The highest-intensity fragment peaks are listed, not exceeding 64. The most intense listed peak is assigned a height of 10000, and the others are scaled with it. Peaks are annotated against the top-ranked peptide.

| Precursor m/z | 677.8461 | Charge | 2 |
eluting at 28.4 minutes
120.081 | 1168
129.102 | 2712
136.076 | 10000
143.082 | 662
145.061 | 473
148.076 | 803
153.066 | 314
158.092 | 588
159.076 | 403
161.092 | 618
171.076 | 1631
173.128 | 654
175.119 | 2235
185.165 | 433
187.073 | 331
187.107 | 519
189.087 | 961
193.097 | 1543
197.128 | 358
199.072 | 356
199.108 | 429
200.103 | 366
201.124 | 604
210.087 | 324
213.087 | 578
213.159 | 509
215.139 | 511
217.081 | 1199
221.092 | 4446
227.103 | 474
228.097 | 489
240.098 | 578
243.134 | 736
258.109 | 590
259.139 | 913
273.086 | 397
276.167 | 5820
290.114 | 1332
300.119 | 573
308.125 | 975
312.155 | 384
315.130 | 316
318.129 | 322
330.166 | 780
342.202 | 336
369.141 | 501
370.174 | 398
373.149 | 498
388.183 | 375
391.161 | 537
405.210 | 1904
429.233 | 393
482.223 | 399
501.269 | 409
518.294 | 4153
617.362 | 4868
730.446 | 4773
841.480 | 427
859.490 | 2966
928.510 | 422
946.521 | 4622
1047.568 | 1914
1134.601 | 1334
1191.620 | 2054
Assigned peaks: 175.119 (y1 +R), 276.167 (y2 +T), 405.210 (y3 +E), 518.294 (y4 +I), 617.362 (y5 +V), 730.446 (y6 +L), 859.490 (y7 +E), 946.521 (y8 +S), 1047.568 (y9 +T), 1134.601 (y10 +S), 1191.620 (y11 +G), 221.092 (b2 +YG), 308.125 (b3 +S), 158.092 (y1-NH3), 259.139 (y2-NH3), 388.183 (y3-NH3), 501.269 (y4-NH3), 841.480 (y7-H2O), 928.510 (y8-H2O), 290.114 (b3-H2O), 391.161 (b4-H2O), 193.097 (a2), 145.061 (int. GS), 161.092 (int. ST-CO), 171.076 (int. ST-H2O), 185.165 (int. LV-CO), 189.087 (int. ST), 199.072 (int. SE-H2O), 213.159 (int. LV), 215.139 (int. EL-CO), 217.081 (int. SE), 243.134 (int. EL), 300.119 (int. TSE-H2O), 312.155 (int. SEL-H2O), 318.129 (int. TSE), 330.166 (int. SEL), 342.202 (int. ELV), 429.233 (int. SELV), 136.076 (Imm-Y)
Rank 1: YGSTSELVIETR (0.99)
Modifications: none
Chemical formula: C58H95N15O22
Calculated monoisotopic mass: 1353.6776 Da
Precursor error: +0.0 ppm
Backbone bonds with an ion: 11 of 11
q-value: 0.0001
Termini: one end was not made by the enzyme
Order taken from the database: none

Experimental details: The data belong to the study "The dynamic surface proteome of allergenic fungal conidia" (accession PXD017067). Conditions of this sample: organism: Alternaria alternata; material: resting conidia. Digest: trypsin. The instrument used was Q Exactive.